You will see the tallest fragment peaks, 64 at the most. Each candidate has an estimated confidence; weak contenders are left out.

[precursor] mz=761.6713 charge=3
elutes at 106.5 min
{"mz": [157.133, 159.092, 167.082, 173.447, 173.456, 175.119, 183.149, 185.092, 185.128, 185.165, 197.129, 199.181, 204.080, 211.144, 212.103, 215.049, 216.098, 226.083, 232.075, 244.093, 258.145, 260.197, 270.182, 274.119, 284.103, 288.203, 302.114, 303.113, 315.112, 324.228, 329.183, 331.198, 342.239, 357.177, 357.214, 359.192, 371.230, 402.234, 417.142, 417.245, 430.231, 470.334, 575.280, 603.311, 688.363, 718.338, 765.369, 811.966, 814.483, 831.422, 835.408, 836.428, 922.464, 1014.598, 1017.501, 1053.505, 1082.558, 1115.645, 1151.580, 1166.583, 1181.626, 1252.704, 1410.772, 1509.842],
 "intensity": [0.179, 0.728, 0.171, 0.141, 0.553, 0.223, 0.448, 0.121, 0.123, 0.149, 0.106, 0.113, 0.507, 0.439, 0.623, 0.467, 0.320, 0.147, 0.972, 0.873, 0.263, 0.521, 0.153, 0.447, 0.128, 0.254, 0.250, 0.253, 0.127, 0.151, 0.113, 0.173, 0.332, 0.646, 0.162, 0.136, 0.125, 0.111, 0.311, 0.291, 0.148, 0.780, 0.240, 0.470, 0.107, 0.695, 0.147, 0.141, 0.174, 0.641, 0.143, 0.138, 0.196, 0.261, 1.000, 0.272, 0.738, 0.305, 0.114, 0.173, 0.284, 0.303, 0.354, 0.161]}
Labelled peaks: {"175.119": "y1 +R", "288.203": "y2 +L", "417.245": "y3 +E", "603.311": "y5 +AD", "718.338": "y6 +D", "831.422": "y7 +L", "1017.501": "y8 +W", "302.114": "b2 +DW", "417.142": "b3 +D", "284.103": "b2-H2O", "274.119": "a2", "159.092": "imm(W)"}
Peptide matches:
#1 DWDYNSGTNNVWLDADELR [very high]
Elemental formula: C99H139N27O36; Backbone bonds with an ion: 9 of 18; Order not shown by the fragments: D1-W2, Y4-V11, A15-D16
Likely interfering peptide: AC[Carbamidomethyl]ATTGVIVSAHTSLGTWPILK [z=3] - b2 232.075, y2 260.197, b3 303.113, y4 470.334, y7 814.483, y9 1014.598, y10 1115.645, y11 1252.704, y13 1410.772, y14 1509.842

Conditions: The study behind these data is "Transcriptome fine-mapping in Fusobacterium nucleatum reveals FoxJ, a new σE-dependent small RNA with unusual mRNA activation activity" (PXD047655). Source organism: Fusobacterium nucleatum subsp. nucleatum ATCC 23726. Proteins were subjected to digestion with trypsin. Recorded with HCD fragmentation (instrument: Orbitrap Fusion).